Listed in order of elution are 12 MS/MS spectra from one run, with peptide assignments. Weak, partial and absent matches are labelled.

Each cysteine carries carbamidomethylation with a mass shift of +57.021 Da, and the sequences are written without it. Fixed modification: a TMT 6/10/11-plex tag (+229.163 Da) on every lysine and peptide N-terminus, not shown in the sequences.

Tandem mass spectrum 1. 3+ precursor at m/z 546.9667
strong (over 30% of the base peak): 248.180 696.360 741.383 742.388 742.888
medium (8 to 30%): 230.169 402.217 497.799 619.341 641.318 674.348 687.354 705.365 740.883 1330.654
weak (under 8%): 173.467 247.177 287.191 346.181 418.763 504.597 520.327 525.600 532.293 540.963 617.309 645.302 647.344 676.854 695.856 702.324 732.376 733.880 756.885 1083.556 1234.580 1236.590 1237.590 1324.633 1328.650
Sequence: unidentified

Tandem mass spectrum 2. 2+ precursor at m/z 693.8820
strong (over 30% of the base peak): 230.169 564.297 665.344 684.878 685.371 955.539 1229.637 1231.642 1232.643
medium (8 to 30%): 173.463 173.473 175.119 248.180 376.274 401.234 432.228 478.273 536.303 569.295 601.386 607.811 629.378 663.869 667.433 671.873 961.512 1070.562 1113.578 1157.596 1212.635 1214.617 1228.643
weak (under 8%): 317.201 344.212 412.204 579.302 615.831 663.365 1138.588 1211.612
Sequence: unassigned

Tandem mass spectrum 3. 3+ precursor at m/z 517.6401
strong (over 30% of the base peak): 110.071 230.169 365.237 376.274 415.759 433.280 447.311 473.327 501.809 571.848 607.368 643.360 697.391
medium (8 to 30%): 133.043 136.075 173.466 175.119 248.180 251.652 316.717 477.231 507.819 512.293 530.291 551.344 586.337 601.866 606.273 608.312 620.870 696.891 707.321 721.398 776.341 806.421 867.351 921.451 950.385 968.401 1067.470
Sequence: QKDIAQAYR (0.85)
Monoisotopic mass: 1549.8982 Da
Error: +0.2 ppm
Share of listed intensity explained: 21%
Protein match: Putative thioredoxin protein (CTHT_0073130, G0SHR8)
Labelled peaks:
whole tag: 230.17
b3++: 415.76
b7++: 607.37
b6++: 571.85
imm Y: 136.08
y6: 721.40
y1: 175.12
b5++: 507.82
y5: 608.31

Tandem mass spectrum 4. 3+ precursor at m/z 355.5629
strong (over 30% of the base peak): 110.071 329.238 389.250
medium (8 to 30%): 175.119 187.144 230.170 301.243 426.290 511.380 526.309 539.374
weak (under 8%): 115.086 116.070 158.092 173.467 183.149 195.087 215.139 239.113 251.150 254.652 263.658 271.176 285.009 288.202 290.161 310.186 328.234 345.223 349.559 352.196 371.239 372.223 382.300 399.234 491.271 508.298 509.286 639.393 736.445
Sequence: unassigned

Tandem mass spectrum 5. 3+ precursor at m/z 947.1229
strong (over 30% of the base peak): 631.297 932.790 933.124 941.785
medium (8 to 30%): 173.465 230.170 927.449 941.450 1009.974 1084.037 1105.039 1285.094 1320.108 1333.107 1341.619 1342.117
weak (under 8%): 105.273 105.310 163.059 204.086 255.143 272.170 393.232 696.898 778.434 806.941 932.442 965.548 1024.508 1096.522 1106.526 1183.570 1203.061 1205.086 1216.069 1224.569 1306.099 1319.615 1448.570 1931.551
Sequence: no peptide assigned

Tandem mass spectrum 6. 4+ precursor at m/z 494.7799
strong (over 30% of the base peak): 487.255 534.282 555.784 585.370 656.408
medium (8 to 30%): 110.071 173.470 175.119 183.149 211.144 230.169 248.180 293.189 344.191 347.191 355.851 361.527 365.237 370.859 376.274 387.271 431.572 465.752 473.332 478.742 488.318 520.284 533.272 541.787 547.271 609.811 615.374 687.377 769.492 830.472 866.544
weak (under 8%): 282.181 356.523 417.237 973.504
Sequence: none found

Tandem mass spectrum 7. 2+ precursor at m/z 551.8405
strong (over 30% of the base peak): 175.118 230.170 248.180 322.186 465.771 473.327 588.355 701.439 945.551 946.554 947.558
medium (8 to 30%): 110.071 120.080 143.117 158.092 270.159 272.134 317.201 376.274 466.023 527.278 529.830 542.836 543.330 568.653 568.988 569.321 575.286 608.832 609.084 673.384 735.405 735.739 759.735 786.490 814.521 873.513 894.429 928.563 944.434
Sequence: SITGILNR (0.85)
Monoisotopic mass: 1101.6709 Da
Error: -4.0 ppm
Share of listed intensity explained: 30%
Protein match: Uncharacterized protein (CTHT_0006720, G0RYH6)
Labelled peaks:
y1: 175.12
b5: 701.44
whole tag: 230.17
b4: 588.36
b6: 814.52
precursor-NH3++: 543.33
y1-NH3: 158.09
precursor-H2O++: 542.84
y2-NH3: 272.13
b1: 317.20
b7: 928.56

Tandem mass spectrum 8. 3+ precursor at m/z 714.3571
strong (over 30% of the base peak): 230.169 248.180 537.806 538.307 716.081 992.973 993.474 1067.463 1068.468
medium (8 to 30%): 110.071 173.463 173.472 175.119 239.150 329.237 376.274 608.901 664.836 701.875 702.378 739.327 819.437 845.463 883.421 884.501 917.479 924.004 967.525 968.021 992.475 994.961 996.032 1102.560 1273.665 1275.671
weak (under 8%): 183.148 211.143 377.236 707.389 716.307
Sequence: FCSDGVGDVRPWCK (0.70)
Labelled peaks:
y6++: 537.81
whole tag: 230.17
b8 13C: 1068.47
b8: 1067.46
y4: 819.44
y1: 376.27
b4: 739.33
y10++: 701.88
b1: 377.24

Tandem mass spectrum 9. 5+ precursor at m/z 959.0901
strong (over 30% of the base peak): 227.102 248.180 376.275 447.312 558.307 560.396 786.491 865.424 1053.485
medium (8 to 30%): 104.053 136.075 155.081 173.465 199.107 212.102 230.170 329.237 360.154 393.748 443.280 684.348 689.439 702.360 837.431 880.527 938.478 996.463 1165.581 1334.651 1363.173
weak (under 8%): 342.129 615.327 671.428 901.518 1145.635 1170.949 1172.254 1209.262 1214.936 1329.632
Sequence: unassigned

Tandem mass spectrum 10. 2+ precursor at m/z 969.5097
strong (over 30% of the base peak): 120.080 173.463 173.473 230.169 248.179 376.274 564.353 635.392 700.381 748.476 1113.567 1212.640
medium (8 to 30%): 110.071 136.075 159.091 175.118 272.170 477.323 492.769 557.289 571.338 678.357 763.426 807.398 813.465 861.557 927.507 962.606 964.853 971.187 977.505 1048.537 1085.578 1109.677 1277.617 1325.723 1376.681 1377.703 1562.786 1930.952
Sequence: no reliable match

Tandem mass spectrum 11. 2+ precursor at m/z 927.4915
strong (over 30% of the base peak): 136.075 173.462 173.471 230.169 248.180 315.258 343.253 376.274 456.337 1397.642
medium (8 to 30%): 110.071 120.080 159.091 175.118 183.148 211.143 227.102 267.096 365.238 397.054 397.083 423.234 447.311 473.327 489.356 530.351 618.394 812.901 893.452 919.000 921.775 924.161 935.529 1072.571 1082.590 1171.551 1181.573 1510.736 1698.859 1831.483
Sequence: no reliable match

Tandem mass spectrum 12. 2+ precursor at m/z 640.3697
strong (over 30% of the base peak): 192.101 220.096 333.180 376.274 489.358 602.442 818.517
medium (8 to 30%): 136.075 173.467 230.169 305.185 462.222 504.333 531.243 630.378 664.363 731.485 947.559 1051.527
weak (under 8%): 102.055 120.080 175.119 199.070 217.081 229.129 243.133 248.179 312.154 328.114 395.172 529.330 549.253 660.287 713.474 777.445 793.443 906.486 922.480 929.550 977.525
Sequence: not identified

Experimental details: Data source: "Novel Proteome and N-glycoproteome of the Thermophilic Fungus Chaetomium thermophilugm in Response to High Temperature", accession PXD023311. Organism(s): Thermochaetoides thermophila. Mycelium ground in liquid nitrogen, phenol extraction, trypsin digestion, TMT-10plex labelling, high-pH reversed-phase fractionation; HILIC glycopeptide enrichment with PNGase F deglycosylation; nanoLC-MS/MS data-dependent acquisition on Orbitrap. enzyme=trypsin. Acquired on Q Exactive Plus with HCD.